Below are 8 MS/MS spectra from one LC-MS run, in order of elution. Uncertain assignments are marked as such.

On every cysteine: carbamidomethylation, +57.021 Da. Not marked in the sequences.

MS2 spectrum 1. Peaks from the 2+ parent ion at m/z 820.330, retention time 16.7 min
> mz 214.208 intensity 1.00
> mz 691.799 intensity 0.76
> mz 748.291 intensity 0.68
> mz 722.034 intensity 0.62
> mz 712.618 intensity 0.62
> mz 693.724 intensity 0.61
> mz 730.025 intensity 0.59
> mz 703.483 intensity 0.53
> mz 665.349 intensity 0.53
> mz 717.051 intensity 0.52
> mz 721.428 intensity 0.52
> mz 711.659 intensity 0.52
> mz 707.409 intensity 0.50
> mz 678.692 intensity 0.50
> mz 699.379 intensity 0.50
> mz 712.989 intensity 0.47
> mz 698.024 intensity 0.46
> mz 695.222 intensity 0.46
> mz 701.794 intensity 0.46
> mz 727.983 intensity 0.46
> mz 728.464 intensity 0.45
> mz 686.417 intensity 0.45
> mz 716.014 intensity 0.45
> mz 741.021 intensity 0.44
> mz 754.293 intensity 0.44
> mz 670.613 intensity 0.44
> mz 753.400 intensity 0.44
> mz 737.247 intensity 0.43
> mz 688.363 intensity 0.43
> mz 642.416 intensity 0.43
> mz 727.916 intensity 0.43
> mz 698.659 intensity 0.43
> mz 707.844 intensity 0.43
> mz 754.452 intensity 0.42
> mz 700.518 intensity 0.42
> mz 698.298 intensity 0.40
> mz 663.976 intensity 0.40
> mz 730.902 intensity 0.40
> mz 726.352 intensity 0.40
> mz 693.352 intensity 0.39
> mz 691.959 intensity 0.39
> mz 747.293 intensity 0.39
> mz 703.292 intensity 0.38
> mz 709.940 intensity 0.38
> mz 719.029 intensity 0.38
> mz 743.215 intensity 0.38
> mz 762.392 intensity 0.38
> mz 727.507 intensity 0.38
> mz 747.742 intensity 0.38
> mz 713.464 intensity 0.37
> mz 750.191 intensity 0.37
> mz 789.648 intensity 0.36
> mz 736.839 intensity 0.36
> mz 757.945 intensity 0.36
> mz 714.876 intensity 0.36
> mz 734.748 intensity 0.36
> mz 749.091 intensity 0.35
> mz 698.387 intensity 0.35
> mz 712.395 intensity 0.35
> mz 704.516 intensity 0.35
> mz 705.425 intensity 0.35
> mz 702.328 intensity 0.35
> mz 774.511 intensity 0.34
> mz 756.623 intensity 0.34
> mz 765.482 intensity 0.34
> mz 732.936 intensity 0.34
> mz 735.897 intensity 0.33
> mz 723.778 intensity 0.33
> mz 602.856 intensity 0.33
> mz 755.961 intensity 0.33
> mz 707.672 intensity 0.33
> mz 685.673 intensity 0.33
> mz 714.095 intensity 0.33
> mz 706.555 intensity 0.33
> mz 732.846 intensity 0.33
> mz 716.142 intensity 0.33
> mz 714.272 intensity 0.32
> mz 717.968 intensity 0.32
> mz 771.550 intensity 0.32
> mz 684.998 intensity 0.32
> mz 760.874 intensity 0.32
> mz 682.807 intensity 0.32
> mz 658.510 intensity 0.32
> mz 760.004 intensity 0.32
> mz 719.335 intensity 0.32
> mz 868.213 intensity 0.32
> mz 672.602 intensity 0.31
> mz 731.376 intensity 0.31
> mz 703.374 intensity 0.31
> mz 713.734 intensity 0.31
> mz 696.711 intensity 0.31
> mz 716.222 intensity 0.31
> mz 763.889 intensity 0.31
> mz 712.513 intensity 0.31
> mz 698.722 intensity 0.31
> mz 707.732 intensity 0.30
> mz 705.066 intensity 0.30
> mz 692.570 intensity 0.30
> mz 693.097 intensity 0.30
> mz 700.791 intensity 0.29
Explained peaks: none made
Top hit: not identified

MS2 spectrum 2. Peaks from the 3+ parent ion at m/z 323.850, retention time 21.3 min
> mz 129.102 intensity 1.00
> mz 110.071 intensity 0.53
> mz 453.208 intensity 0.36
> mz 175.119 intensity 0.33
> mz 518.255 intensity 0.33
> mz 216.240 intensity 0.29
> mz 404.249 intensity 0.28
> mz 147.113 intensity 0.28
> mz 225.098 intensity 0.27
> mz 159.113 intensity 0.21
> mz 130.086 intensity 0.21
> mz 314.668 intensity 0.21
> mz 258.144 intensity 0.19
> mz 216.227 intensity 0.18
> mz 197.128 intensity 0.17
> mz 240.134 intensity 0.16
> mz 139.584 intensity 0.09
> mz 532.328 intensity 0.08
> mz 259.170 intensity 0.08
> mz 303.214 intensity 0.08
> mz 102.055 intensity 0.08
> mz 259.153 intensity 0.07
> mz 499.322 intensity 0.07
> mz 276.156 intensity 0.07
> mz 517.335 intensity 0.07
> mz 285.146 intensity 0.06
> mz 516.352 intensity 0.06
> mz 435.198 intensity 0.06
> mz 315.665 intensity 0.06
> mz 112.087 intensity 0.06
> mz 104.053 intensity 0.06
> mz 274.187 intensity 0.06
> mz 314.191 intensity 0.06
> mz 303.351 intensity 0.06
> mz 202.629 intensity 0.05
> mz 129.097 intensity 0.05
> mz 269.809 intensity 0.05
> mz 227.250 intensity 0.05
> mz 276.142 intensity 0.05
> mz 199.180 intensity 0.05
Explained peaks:
ion	m/z
imm(E)	102.055
imm(H)	110.071
y_1-H2O	129.102
y_1-NH3	130.086
y_1	147.113
y_3^2+	202.629
b_2	225.098
y_2-H2O	258.144
y_4^2+	259.170
y_2	276.156
y_3	404.249
b_4-H2O	435.198
b_4	453.208
y_4-H2O	499.322
y_4	517.335
Top hit: HSVEIKEK
Reliability: probable, 90%
Alternatives: none

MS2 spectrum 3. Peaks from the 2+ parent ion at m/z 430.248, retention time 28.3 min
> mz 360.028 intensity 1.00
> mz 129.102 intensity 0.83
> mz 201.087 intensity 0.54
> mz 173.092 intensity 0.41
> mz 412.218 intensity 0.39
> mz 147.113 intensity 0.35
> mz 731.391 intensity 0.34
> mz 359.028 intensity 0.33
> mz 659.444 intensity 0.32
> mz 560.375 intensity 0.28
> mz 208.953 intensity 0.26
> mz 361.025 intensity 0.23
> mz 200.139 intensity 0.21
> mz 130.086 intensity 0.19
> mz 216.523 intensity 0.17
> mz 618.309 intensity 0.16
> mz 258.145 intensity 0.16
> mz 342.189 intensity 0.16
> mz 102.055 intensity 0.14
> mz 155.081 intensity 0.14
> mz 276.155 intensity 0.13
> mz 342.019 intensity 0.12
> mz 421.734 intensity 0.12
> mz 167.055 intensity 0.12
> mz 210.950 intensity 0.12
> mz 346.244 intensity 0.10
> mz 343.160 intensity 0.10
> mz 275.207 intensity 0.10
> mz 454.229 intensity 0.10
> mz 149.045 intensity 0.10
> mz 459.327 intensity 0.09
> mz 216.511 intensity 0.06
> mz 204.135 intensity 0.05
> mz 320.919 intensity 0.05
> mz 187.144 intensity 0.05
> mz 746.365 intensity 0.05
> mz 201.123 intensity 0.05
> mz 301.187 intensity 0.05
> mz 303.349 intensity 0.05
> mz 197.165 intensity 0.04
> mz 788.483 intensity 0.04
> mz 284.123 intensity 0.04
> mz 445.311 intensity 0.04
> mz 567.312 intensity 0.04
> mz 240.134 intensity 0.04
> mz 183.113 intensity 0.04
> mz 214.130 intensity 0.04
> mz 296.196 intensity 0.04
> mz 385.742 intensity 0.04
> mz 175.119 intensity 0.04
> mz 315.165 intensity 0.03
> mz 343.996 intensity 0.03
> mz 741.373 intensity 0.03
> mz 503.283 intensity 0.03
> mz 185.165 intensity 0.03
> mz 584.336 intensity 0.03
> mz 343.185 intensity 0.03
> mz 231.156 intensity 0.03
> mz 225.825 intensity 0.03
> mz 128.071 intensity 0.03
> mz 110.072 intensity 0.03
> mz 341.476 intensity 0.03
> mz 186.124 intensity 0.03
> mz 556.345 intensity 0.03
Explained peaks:
ion	m/z
imm(E)	102.055
y_1-H2O	129.102
y_1-NH3	130.086
y_1	147.113
y_2-H2O	258.145
y_2	276.155
precursor-NH3^2+	421.734
b_4-NH3	454.229
y_4	503.283
a_5	556.345
b_5-NH3	567.312
b_5	584.336
y_5	618.309
y_6	731.391
Top hit: KLDNIEK
Reliability: probable, 85%
Alternatives: none

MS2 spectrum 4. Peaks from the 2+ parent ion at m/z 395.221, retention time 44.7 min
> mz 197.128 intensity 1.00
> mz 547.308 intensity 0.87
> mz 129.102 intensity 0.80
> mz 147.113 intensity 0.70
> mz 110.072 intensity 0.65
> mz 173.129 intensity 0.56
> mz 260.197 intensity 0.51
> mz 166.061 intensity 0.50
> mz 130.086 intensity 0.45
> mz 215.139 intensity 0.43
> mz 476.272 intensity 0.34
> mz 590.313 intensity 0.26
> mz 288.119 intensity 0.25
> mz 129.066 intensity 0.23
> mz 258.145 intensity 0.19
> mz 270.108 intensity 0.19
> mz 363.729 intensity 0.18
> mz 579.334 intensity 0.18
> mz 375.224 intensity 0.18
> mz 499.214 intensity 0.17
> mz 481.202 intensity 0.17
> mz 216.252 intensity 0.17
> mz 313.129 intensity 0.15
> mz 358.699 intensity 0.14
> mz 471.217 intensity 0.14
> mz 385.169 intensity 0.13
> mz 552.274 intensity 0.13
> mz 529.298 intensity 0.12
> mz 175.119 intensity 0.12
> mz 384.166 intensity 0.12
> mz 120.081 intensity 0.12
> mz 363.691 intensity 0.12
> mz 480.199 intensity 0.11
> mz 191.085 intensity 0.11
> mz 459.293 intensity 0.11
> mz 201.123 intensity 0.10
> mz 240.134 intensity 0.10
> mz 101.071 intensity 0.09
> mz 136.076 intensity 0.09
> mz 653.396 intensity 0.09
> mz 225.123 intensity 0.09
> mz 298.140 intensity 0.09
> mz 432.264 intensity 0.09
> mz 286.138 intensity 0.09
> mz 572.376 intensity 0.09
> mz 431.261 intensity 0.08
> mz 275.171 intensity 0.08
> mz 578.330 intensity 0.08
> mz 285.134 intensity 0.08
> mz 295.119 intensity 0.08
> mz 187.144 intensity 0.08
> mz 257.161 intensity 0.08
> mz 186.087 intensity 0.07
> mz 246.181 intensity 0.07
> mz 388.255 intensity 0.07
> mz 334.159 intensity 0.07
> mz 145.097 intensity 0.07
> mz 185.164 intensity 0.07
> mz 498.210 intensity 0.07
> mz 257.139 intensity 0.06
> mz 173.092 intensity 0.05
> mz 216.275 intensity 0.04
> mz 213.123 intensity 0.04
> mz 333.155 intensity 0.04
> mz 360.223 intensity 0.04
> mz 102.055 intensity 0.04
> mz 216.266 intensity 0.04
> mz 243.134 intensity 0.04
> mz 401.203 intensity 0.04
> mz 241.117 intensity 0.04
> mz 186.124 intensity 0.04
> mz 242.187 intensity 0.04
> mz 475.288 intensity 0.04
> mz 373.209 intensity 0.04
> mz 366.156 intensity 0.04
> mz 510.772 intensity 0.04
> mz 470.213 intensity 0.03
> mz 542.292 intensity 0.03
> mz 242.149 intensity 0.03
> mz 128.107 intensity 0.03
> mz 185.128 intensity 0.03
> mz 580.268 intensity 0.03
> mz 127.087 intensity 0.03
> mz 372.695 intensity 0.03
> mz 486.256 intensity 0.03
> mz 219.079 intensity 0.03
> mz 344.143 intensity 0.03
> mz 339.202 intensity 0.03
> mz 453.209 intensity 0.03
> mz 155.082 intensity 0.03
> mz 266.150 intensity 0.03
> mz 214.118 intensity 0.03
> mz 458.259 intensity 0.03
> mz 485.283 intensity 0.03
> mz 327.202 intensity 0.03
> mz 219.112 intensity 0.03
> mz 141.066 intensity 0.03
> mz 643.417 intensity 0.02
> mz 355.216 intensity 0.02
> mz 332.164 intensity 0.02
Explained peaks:
ion	m/z
a_1	102.055
y_1-H2O	129.102
y_1-NH3	130.086
y_1	147.113
a_2	215.139
b_2-H2O	225.123
y_2-H2O	242.187
b_2	243.134
y_2	260.197
ATD-H2O internal	270.108
ATD internal	288.119
y_3	375.224
IATD internal	401.203
y_4-H2O	458.259
y_4	476.272
y_5-H2O	529.298
y_5	547.308
Top hit: EIATDLK
Reliability: favoured, 80%
Alternatives: none
Probable co-eluting peptide: M(ox)AIALQK/2 at m/z 395.73, with b_2 219.079, y_2 275.171, b_3 332.164, y_3 388.255, y_4 459.293, y_5 572.376, y_6 643.417

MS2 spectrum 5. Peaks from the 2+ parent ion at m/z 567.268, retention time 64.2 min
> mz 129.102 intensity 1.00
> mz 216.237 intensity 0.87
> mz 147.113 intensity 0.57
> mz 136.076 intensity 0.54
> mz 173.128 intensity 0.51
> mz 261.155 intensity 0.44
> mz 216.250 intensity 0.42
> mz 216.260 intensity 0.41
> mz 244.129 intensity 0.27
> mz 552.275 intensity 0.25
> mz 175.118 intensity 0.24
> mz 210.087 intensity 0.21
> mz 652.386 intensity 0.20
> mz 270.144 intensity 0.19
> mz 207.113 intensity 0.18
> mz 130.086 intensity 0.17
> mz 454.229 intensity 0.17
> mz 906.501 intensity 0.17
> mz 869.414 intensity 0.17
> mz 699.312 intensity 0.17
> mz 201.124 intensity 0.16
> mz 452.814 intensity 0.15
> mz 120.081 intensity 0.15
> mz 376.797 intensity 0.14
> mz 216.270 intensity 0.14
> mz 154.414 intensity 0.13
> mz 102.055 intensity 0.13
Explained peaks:
ion	m/z
imm(F)	120.081
y_1-H2O	129.102
y_1-NH3	130.086
y_1	147.113
a_2	173.128
b_2	201.124
y_2-NH3	244.129
y_2	261.155
b_3-H2O	270.144
y_5	552.275
y_6	699.312
y_8-CH4SO	869.414
Top hit: LSSFM(ox)SGFNK
Reliability: probable, 95%
Alternatives: none

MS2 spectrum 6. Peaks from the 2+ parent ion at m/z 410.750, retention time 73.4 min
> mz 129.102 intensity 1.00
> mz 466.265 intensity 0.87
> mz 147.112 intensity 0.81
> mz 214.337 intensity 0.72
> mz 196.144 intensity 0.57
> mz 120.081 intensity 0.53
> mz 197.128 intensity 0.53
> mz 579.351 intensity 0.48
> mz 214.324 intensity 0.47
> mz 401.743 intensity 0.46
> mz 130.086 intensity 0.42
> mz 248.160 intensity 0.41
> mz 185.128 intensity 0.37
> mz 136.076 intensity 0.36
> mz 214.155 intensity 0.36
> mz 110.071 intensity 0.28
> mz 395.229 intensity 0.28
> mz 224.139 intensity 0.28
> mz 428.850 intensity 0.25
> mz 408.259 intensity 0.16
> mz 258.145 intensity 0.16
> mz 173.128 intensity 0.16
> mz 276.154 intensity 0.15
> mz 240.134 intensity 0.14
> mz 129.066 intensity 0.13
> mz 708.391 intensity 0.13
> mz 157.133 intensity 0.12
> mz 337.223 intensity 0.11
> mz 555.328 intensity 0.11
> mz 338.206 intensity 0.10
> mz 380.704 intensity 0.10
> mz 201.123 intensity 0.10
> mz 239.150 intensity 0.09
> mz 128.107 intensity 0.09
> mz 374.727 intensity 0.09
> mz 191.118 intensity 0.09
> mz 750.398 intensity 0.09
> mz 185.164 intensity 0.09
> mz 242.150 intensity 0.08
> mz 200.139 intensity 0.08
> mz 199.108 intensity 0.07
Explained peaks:
ion	m/z
imm(F)	120.081
y_1-H2O	129.102
y_1-NH3	130.086
y_1	147.112
IA-CO internal	157.133
IA internal	185.128
a_2	214.155
b_2-H2O	224.139
b_2	242.150
y_2	248.160
b_3-H2O	337.223
b_3-NH3	338.206
y_3	395.229
precursor-H2O^2+	401.743
b_4-H2O	408.259
y_4	466.265
b_5-H2O	555.328
y_5	579.351
Top hit: QIIAFTK
Reliability: probable, 95%
Alternatives: none

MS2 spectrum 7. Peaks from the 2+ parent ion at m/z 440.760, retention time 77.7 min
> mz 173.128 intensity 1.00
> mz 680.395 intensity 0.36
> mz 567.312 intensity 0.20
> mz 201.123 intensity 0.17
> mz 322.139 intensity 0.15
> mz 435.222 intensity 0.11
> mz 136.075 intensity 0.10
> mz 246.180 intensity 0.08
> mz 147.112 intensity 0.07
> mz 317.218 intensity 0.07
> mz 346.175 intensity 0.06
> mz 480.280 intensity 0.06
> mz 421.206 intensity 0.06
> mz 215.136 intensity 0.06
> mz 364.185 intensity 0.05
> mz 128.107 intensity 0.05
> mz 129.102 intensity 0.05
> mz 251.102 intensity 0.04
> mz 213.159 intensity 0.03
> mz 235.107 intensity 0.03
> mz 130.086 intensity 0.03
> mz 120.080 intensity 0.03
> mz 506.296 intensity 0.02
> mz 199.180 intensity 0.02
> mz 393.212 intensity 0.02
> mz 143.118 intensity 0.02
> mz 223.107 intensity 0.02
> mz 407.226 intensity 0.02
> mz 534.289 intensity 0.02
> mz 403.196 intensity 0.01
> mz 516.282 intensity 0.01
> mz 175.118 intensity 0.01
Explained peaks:
ion	m/z
y_1-H2O	129.102
y_1-NH3	130.086
imm(Y)	136.075
y_1	147.112
a_2	173.128
b_2	201.123
SY-CO internal	223.107
YA internal	235.107
y_2	246.180
SY internal	251.102
y_3	317.218
SYA internal	322.139
ISY-H2O internal	346.175
ISY internal	364.185
SYAV internal	421.206
ISYA internal	435.222
y_4	480.280
y_5	567.312
y_6	680.395
Top hit: SIISYAVK
Reliability: secure, 98%
Alternatives: none

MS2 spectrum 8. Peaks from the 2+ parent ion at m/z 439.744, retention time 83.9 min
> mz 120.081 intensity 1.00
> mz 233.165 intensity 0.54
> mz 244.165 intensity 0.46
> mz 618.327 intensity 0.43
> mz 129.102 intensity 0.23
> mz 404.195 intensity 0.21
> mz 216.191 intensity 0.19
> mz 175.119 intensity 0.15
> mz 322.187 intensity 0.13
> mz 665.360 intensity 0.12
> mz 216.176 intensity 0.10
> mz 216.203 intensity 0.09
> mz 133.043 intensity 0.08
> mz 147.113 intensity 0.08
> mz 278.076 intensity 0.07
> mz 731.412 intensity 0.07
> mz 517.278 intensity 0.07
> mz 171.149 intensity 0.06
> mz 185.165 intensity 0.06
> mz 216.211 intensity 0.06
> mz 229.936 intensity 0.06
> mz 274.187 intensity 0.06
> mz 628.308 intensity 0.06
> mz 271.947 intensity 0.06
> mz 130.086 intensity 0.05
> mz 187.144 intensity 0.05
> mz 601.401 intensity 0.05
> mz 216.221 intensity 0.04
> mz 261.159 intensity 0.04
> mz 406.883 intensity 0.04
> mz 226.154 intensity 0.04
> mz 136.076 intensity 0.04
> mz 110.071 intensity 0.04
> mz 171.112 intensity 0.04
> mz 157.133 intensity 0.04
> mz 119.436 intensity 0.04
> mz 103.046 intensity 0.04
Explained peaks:
ion	m/z
imm(F)	120.081
y_1-H2O	129.102
y_1-NH3	130.086
imm(C(cam))	133.043
y_1	147.113
y_2-H2O	226.154
a_2	233.165
y_2	244.165
b_2	261.159
y_3	404.195
y_4	517.278
y_5	618.327
y_6	731.412
Top hit: FLTLCPK
Reliability: secure, 98%
Alternatives: none

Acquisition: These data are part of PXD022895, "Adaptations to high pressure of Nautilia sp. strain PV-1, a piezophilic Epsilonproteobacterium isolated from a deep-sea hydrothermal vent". Species sampled: Nautilia sp. PV-1. The sample: strain: PV-1; material: cells; genome: NZ_CP026530. The enzyme used for digestion was trypsin. Tandem mass spectra were obtained on Q Exactive HF.